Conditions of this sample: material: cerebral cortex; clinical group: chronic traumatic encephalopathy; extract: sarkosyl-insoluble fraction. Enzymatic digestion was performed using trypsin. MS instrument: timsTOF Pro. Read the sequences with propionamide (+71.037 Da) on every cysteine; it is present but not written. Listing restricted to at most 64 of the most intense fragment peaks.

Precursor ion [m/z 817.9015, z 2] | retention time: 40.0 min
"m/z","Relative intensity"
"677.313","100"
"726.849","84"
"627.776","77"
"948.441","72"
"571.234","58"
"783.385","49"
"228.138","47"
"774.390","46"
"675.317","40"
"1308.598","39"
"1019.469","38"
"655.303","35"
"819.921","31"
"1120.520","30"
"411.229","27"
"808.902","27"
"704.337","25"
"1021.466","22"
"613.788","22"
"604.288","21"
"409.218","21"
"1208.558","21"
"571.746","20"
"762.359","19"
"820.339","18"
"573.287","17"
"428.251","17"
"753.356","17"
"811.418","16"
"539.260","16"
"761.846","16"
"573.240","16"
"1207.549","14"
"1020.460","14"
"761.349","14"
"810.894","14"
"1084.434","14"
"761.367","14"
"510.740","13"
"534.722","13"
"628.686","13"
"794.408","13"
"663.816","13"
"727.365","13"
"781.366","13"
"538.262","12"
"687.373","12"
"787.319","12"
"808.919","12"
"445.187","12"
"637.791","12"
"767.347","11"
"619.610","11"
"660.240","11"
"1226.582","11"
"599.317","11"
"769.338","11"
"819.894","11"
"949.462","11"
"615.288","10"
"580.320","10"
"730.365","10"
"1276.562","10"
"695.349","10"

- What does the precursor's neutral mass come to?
  Neutral mass: 1633.788 Da; formula: (m/z − 1.00728) × 2.

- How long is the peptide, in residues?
  Residue count: 14.

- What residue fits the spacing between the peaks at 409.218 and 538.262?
  The distance between the peaks is 129.044, which fits the residue mass of glutamate (E), 129.043.

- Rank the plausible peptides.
  1) INVTSTACVHEFSR (very strong, 99%)

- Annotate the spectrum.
  y7 at 948.441, b2 at 228.138, y6 at 774.390, y5 at 675.317, y11 at 1308.598, y8 at 1019.469, y9 at 1120.520, b4-NH3 at 411.229, prec-H2O 2+ at 808.902, y12 2+ at 704.337, b11 2+ at 613.788, y10 2+ at 604.288, y3 at 409.218, b11-H2O at 1208.558, b4 at 428.251, y10 at 1207.549, y13 2+ at 761.367, y4 at 538.262, b7 at 687.373, b11 at 1226.582

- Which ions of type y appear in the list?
  y3, y4, y5, y6, y7, y8, y9, y10, y11, y12 and y13.

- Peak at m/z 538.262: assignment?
  The identity of the m/z 538.262 peak is y4: the last 4 residues (EFSR), charge 1+.

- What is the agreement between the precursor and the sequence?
  Computed m/z 817.9014, giving +0.1 ppm error.

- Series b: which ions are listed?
  b2, b4, b7 and b11.